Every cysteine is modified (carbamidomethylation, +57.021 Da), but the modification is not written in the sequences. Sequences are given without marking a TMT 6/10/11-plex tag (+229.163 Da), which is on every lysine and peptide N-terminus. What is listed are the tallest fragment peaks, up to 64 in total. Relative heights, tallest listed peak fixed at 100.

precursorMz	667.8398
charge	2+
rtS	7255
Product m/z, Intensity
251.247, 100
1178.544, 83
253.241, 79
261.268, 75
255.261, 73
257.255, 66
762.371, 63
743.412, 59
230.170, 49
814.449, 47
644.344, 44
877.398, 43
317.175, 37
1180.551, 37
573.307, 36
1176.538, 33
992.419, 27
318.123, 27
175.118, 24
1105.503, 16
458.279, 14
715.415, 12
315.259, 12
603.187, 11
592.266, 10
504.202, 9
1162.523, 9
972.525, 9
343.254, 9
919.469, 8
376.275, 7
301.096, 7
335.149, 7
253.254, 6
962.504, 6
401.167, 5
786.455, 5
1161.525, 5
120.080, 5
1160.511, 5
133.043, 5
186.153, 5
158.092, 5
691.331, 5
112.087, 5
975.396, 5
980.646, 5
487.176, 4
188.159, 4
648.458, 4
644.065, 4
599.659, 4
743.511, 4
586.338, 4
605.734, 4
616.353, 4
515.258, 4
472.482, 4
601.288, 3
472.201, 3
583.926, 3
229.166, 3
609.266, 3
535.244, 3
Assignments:
175.12	y(1) +R
335.15	y(2) +C
592.27	y(4) +AW
691.33	y(5) +V
762.37	y(6) +A
877.40	y(7) +D
992.42	y(8) +D
343.25	b(1) +I
458.28	b(2) +D
573.31	b(3) +D
644.34	b(4) +A
743.41	b(5) +V
814.45	b(6) +A
158.09	y(1)-NH3
318.12	y(2)-NH3
504.20	y(3)-NH3
975.40	y(8)-NH3
315.26	a(1)
616.35	a(4)
715.42	a(5)
786.46	a(6)
401.17	DDAV internal
112.09	R-NH3 immonium
133.04	C(cam) immonium
230.17	cleaved tag
Top candidate: IDDAVAWCR
Certainty: near certain, 99%
PTMs: only the fixed ones
Precursor mass error: -0.1 ppm
Backbone bonds with an ion: 8 of 8
From protein: NADH-quinone oxidoreductase subunit B (MGAL_10B019377, A0A8B6H1C7)
Position in protein: 91-99
Species: Mytilus galloprovincialis
Observed mass: 1333.665 Da

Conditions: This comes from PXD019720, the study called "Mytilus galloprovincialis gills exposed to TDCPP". Species of origin: Mytilus galloprovincialis. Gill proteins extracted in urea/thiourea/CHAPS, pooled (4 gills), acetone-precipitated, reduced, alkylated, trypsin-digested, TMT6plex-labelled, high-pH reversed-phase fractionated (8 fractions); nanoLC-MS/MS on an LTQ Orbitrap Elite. The sample was digested using trypsin. The data come from LTQ Orbitrap Elite.